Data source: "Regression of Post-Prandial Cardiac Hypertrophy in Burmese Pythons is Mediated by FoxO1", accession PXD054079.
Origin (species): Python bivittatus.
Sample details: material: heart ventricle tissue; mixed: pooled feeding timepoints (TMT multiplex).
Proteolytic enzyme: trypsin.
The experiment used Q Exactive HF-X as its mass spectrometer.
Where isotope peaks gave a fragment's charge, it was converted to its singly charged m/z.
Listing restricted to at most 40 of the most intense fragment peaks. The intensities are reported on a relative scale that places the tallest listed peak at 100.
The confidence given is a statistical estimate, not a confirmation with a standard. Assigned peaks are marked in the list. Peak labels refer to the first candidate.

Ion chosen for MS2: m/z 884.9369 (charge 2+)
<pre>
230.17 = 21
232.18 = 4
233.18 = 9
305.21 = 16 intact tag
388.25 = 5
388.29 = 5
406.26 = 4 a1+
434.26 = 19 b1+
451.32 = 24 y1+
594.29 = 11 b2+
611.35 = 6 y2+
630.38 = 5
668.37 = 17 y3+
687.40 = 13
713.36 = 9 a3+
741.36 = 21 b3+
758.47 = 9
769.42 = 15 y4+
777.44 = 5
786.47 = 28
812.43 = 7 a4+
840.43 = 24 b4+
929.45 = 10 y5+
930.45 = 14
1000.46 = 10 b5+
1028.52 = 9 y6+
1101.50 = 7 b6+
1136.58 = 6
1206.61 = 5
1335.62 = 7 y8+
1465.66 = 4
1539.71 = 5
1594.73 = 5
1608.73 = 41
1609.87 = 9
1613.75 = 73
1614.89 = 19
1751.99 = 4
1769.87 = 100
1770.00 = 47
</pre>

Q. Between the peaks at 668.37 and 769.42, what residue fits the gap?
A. The spacing comes out at 101.05. That corresponds to threonine (T), residue mass 101.05.

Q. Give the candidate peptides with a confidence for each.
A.
- (tmtpro)-EC(cam)FVC(cam)TGC(cam)K(tmtpro), probability 0.99

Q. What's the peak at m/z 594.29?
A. The ion observed at m/z 594.29 is b2+. It represents the first 2 residues (EC), charge 1+.

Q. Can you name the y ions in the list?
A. y1, y2, y3, y4, y5, y6 and y8.